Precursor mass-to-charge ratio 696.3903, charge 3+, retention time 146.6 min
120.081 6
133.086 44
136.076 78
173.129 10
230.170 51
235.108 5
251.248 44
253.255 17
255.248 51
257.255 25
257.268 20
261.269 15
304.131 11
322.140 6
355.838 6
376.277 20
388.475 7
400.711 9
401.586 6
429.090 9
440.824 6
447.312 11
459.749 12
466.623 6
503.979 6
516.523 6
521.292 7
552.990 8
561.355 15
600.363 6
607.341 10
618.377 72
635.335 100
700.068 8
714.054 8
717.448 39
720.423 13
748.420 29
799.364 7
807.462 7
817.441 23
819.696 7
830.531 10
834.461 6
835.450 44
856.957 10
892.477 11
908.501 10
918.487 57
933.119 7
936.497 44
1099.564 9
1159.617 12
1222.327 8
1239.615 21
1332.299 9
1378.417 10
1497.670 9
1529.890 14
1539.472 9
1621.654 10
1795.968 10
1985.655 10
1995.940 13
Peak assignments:
376.277  y1 +K[+229.1629]
447.312  y2 +A
561.355  y3 +N
618.377  y4 +G
717.448  y5 +V
830.531  y6 +I
521.292  b3 +[+229.1629]-SFG
635.335  b4 +N
748.420  b5 +L
835.450  b6 +S
936.497  b7 +T
1099.564  b8 +Y
600.363  y4-H2O
817.441  b6-H2O
918.487  b7-H2O
1239.615  b10-H2O
607.341  a4
720.423  a5
807.462  a6
908.501  a7
235.108  int YA
304.131  int YAS-H2O
322.140  int YAS
120.081  Imm-F
136.076  Imm-Y
230.170  tag ion
Matches:
  [+229.1629]-SFGNLSTYASIVGNAK[+229.1629] (confidence 99%)
Mods: a TMT 6/10/11-plex tag on the N-terminus and a TMT 6/10/11-plex tag on K16
Chemical formula: C88[13C]8H153N21[15N]2O28
Explained intensity: 59%
Bond coverage: 12 of 15
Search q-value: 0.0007
Source protein: Hemoglobin subunit epsilon 1 (A0A3Q2GKV3)
Residues: 45-60
Protein's organism: Cyprinodon variegatus
Observed mass: 2086.149 Da
Order taken from the database: S1-G3, A9-S10

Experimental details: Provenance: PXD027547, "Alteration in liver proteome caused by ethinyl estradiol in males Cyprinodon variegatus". In terms of species, the sample is from Cyprinodon variegatus. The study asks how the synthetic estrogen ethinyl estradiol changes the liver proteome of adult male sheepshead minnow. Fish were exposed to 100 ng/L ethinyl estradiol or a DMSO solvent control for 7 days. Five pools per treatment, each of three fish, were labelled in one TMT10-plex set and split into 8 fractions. Conditions of this sample: run type: fraction series; material: liver; sex: male; TMT mix: 5 ethinyl estradiol 100 ng/L pools and 5 solvent control (DMSO) pools; time: 7 days exposure. Proteolysis was carried out with trypsin. Instrument: LTQ Orbitrap Elite.